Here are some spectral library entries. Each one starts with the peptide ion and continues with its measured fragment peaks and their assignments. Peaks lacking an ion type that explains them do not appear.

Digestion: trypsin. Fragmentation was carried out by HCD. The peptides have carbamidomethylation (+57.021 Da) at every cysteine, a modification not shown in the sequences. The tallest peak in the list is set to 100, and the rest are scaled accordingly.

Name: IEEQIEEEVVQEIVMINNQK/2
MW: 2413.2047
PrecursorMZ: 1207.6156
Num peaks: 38
215.140 17 a2+
240.099 17 int(EQ-H2O)
241.083 12 int(EE-H2O)
243.135 46 b2+
258.108 26 int(EQ)
259.092 14 int(EE)
369.141 25 int(EEQ-H2O)
371.192 21 int(EQI)
372.180 40 b3+
387.153 27 int(EEQ)
389.212 24 y3+
472.243 12 a4+
482.227 11 b4-H2O+
483.211 14 b4-NH3+
486.229 15 y4-NH3+
500.237 73 b4+
503.258 100 y4+
613.321 22 b5+
616.341 51 y5+
730.360 13 y6-NH3+
742.373 12 b6+
747.381 63 y6+
829.410 12 y7-NH3+
846.448 44 y7+
959.533 29 y8+
1000.445 29 b8+
1088.585 22 y9+
1099.525 20 b9+
1198.587 10 b10+
1199.600 30 y10-NH3+
1216.641 46 y10+
1315.718 52 y11+
1414.758 35 y12+
1455.678 12 b12+
1543.801 22 y13+
1672.847 15 y14+
1801.901 22 y15+
1914.994 13 y16+
Chance of being right: 99%